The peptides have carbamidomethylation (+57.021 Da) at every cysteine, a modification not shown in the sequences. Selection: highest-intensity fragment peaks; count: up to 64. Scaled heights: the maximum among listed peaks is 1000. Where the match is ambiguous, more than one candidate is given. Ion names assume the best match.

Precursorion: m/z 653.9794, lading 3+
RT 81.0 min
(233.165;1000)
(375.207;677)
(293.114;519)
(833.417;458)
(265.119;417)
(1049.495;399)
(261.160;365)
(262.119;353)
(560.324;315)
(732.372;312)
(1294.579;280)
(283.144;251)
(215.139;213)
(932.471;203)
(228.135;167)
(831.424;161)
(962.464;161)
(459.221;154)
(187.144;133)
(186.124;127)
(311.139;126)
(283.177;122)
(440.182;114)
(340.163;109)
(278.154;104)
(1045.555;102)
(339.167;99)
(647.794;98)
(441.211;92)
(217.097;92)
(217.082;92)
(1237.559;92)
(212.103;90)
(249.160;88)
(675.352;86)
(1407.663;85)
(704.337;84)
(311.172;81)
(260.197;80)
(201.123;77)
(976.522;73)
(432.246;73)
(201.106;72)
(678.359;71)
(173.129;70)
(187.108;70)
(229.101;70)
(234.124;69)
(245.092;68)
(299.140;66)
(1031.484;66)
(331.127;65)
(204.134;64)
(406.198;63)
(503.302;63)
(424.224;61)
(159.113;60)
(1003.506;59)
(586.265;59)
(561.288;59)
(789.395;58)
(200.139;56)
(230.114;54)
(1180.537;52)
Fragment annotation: 278.154 = y2 +MK | 375.207 = y3 +P | 503.302 = y4 +K | 560.324 = y5 +G | 675.352 = y6 +D | 732.372 = y7 +G | 833.417 = y8 +T | 962.464 = y9 +E | 1049.495 = y10 +S | 1180.537 = y11 +M | 1237.559 = y12 +G | 1294.579 = y13 +G | 647.794 = y13²⁺ | 1407.663 = y14 +L | 704.337 = y14²⁺ | 261.160 = b2 +LF | 424.224 = b3 +Y | 1031.484 = y10-H2O | 233.165 = a2 | 186.124 = internal GK | 201.106 = internal PM-CO | 217.082 = internal SE | 228.135 = internal LGG | 229.101 = internal PM | 265.119 = internal YE-CO | 283.144 = internal FY-CO | 283.177 = internal GKP | 293.114 = internal YE | 311.139 = internal FY | 331.127 = internal TGDG | 406.198 = internal YEL | 440.182 = internal FYE
Potential peptides:
1) LFYELGGMSETGDGKPMK (firm)
Modifications: none
Elemental formula: C86H134N20O28S2
Precursor error: +2.3 ppm
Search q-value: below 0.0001
Protein: Putative iron-sulfur cluster-binding protein (HMPREF0397_1653, D5REL8)
Species: Fusobacterium nucleatum
Measured neutral mass: 1958.916 Da
Stretches of unproven order: L1-F2, M17-K18

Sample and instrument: Species: Fusobacterium nucleatum subsp. nucleatum ATCC 23726. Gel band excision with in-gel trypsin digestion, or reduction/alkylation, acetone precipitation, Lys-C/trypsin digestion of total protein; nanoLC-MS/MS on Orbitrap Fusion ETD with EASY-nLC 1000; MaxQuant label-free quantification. The sample: strain: ATCC 23726; material: cells; genome: NZ_CP028109.1. Protease: trypsin. Fragmentation: HCD; instrument: Orbitrap Fusion.